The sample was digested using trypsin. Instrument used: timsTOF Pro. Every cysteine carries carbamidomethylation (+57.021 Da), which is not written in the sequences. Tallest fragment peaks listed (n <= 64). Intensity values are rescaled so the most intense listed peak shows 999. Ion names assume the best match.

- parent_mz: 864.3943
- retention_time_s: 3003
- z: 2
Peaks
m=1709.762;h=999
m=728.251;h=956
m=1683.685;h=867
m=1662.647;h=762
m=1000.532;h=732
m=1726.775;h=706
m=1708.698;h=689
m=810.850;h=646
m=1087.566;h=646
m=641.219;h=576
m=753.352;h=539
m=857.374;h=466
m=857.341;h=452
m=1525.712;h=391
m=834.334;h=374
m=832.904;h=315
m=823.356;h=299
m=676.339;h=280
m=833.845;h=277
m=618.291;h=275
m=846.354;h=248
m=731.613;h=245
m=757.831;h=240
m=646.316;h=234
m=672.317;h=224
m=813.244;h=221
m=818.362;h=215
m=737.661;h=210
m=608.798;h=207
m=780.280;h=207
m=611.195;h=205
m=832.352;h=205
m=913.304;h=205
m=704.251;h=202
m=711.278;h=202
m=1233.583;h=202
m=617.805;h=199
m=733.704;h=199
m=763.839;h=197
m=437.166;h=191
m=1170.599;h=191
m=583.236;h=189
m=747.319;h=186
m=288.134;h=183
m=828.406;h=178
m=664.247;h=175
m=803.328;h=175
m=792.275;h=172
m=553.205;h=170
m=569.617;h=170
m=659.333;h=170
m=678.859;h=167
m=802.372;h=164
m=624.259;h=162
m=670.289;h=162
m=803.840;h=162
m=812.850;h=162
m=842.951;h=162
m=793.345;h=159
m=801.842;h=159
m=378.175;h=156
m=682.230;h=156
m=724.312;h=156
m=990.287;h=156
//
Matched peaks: 1000.532 is y9; 1087.566 is y10 +S; 617.805 is y11++ +M(ox); 646.316 is y12++ +G; 1525.712 is y14 +FS; 437.166 is b4; 641.219 is b6 +GM(ox); 728.251 is b7 +S; 1170.599 is y11-CH4SO; 608.798 is y11-H2O++
Plausible peptides:
  SDFSGM(ox)SPDNDLVLSK 90%
Matched intensity: 22%
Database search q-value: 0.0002
Measured neutral mass: 1726.774 Da